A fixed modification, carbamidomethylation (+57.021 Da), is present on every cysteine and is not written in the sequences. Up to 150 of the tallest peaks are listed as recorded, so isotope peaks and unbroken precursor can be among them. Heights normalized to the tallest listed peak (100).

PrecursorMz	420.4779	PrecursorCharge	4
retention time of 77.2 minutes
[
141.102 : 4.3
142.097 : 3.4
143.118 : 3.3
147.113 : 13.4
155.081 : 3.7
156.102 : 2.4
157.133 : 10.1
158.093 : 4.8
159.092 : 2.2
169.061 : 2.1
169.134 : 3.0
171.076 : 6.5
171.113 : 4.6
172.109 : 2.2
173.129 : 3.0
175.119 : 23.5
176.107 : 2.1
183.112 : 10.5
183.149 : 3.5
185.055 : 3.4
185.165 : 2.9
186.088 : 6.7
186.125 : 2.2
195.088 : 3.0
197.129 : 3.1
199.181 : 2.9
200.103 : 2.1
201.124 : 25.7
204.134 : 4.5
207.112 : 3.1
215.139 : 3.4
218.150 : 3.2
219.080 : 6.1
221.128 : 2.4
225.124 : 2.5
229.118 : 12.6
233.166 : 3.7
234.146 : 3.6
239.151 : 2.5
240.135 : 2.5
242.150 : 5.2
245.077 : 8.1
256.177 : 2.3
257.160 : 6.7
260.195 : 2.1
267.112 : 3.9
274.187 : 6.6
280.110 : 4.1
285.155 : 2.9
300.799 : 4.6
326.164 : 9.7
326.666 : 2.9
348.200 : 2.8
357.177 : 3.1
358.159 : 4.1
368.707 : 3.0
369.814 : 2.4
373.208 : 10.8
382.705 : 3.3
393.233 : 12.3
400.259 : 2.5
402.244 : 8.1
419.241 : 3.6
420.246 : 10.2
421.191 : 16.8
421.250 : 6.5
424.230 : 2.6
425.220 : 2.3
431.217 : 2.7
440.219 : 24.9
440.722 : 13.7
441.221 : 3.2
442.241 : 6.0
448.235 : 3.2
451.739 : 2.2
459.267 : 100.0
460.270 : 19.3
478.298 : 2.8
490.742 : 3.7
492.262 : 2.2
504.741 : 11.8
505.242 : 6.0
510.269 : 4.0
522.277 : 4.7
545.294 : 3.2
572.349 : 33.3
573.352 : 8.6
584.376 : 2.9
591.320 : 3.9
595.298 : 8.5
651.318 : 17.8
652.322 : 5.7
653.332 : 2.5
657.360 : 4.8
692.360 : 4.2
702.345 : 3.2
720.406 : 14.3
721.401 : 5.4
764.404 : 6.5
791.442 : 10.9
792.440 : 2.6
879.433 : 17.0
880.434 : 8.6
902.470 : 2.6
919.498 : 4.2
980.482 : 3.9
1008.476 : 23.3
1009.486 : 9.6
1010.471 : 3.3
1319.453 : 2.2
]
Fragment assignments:
459.267 y4
572.349 y5
201.124 ID-CO internal
440.219 b7++
175.119 y1
1008.476 b8
460.270 y4 13C
651.318 b5
879.433 b7
440.722 b7++ 13C
229.118 ID internal
393.233 b3
504.741 b8++
326.164 b5++
1009.486 b8 13C
573.352 y5 13C
880.434 b7 13C
402.244 y3
245.077 DE internal
257.160 y2-NH3
186.088 GQ internal
274.187 y2
764.404 b6
505.242 b8++ 13C
442.241 y4-NH3
652.322 b5 13C
158.093 y1-NH3
522.277 b4
171.113 IG internal
358.159 EID internal
980.482 a8
143.118 IG-CO internal
382.705 b6++
441.221 b7++ 13C2
326.666 b5++ 13C
285.155 GQV internal
431.217 b7-H2O++
239.151 b2-NH3
653.332 b5 13C2
256.177 b2
Ranked matches:
* RVHEEIDEVIGQVR | confident
Mods: none; Molecular formula: C71H119N23O24; Calculated monoisotopic mass: 1677.8798 Da; Error: +1.6 ppm; Precursor neutral mass: 1677.882 Da; Order not shown by the fragments: R1-V2

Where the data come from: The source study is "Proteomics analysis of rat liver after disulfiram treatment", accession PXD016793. Sample species: Rattus norvegicus. The sample: strain: Sprague-Dawley; material: liver; treatment: none (standard diet alone); dose: 0 mg/kg body weight; medium: standard diet; time: 12 weeks. The digestion used trypsin. The peptide ions were fragmented by HCD; the mass spectrometer was Q Exactive.